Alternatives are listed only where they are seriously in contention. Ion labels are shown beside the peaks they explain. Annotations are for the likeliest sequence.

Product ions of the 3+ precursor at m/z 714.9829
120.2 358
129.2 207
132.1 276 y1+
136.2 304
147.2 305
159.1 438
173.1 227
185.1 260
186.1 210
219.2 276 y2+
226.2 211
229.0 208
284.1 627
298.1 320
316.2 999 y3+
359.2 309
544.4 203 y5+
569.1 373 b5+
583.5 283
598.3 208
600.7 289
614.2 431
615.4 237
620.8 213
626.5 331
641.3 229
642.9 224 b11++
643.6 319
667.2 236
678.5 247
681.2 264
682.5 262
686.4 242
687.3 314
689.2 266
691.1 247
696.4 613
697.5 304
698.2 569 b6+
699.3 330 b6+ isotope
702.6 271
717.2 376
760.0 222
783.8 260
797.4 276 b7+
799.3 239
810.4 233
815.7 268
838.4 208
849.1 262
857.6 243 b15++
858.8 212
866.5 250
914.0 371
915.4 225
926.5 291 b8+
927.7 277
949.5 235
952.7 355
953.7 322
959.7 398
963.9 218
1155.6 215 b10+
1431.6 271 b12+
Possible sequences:
1) SHC(cam)IAEVENDEM(ox)PADLPSL [99%]
Modified residues: carbamidomethylation on C3 and oxidation on M12
Formula: C88H139N23O35S2
Calculated monoisotopic mass: 2141.9245 Da
Error: +1.1 ppm
Explained intensity: 24%
Backbone bonds with an ion: 12 of 18
Organism: Homo sapiens
Termini: one end was not made by the enzyme
Order not shown by the fragments: S1-A5, N9-D10, P13-A14

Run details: The analysed material came from Homo sapiens. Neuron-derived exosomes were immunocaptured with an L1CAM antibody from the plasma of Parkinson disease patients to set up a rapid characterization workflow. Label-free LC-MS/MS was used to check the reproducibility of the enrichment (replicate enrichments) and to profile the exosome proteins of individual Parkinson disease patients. Sample conditions: material: neuron-derived exosomes from blood plasma; clinical group: Parkinson disease; extract: L1CAM immunocapture, S-trap tryptic digest. Peptides were generated by digestion with trypsin. MS2 spectra: HCD, acquired on Orbitrap Fusion. Fragments were measured at unit resolution, so match them within 0.5 m/z.